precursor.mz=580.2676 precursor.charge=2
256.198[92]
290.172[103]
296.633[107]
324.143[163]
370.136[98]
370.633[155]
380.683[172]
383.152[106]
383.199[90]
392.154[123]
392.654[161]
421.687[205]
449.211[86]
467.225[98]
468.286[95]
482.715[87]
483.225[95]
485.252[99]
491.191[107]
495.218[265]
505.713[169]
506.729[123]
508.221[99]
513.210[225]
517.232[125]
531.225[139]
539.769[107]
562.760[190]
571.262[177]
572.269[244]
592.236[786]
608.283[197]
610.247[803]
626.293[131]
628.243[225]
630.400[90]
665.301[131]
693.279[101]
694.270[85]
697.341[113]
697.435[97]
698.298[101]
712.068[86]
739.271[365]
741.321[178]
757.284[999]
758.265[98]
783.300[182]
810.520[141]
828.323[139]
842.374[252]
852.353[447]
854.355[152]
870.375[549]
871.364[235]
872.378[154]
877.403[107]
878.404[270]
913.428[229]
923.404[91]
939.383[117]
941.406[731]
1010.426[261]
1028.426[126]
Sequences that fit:
#1 EDLHDM[Oxidation]LASL: 99%
Modified residues: oxidation on M6 | Chemical formula: C48H78N12O19S | Calculated monoisotopic mass: 1158.5227 Da | Intensity explained: 52% | Backbone bonds with an ion: 6 of 9 | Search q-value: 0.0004 | Measured neutral mass: 1158.521 Da
Identified fragments: 290.172 (y3+ +ASL), 495.218 (b4+), 610.247 (b5+ +D), 757.284 (b6+ +M[Oxidation]), 870.375 (b7+ +L), 941.406 (b8+ +A), 1028.426 (b9+ +S), 592.236 (b5-H2O+), 739.271 (b6-H2O+), 370.136 (b6-H2O++), 852.353 (b7-H2O+), 877.403 (b8-CH4SO+), 923.404 (b8-H2O+), 1010.426 (b9-H2O+), 505.713 (b9-H2O++), 467.225 (a4+), 842.374 (a7+), 571.262 (prec-H2O++), 513.210 (LHDM[Oxidation] internal)

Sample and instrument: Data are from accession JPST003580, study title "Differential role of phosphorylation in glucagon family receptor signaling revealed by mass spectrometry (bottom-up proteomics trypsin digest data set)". Sample: Homo sapiens. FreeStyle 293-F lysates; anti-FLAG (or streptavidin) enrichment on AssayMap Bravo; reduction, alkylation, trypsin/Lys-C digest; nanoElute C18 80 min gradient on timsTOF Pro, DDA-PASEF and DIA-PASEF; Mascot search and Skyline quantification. The sample: strain: FreeStyle 293-F; material: cells; treatment: glucagon (1-29); dose: 1 µM; time: 10 min. The protease used was trypsin.